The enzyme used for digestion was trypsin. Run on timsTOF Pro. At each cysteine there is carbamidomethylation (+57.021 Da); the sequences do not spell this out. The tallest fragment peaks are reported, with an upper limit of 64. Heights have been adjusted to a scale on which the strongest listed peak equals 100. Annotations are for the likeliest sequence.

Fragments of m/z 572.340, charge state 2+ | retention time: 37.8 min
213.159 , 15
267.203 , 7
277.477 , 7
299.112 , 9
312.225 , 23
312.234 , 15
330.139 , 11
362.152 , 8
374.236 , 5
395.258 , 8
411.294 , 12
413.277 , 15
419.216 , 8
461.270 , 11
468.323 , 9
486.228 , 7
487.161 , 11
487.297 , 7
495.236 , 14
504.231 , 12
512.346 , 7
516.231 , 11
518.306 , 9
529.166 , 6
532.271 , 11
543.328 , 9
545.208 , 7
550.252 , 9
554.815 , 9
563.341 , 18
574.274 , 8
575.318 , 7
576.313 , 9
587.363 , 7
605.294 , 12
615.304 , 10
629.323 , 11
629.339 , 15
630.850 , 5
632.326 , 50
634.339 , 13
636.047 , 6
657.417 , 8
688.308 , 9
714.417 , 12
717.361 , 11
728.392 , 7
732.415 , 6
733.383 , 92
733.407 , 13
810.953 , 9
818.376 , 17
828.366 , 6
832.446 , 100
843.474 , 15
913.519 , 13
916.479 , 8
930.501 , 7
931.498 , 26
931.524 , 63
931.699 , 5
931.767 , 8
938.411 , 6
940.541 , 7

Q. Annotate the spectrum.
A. b2 = 213.159 | b3 = 312.225 | y4 = 374.236 | b4 = 411.294 | int. IVVT = 413.277 | y5 = 461.270 | b5 = 512.346 | parent-H2O^2 = 563.341 | y7 = 575.318 | y8-NH3 = 615.304 | y8 = 632.326 | y9 = 733.383 | y10 = 832.446 | y11-H2O = 913.519 | y11 = 931.524 | b11 = 940.541

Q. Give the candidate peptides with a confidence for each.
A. VIVVTGGGSGLGK
Certainty: 99%